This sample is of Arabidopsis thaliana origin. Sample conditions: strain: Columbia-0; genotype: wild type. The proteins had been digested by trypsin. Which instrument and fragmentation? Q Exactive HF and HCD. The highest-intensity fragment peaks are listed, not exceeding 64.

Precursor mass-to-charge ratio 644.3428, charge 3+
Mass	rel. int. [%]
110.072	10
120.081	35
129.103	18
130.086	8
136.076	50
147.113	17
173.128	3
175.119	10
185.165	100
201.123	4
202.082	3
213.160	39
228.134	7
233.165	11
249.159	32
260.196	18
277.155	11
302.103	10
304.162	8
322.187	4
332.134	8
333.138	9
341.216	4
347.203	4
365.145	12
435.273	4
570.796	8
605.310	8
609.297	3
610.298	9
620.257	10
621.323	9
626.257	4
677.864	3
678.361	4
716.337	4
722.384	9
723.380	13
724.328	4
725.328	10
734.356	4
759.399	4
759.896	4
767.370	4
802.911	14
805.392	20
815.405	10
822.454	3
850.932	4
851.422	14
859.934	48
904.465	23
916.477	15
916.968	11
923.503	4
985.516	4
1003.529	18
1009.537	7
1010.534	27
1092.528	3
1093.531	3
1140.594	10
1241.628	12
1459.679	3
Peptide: VLNSYLTHVVAESEEIK - very high, 99%
Mods: none
Intensity explained: 72%
Bond coverage: 14 of 16
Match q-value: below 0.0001
Source protein: AAA-ATPase At2g18193 (At2g18193, Q8GW96)
Precursor neutral mass: 1930.007 Da
Fragment matches: {"110.072": "H immonium", "129.103": "y1-H2O", "130.086": "y1-NH3", "136.076": "Y immonium", "147.113": "y1", "185.165": "a2", "202.082": "int. NS", "213.160": "b2", "228.134": "int. LN", "249.159": "int. YL-CO", "260.196": "y2", "277.155": "int. YL", "365.145": "int. NSY", "570.796": "y10 2+", "605.310": "y5", "621.323": "y11 2+", "677.864": "y12 2+", "678.361": "y12 2+ M+1", "734.356": "y6", "759.399": "y13 2+", "759.896": "y13 2+ M+1", "802.911": "y14 2+", "805.392": "y7", "850.932": "y15-H2O 2+", "851.422": "y15-NH3 2+", "859.934": "y15 2+", "904.465": "y8", "916.477": "y16 2+", "985.516": "y9-H2O", "1003.529": "y9", "1009.537": "b9-H2O", "1010.534": "b9-NH3", "1140.594": "y10", "1241.628": "y11"}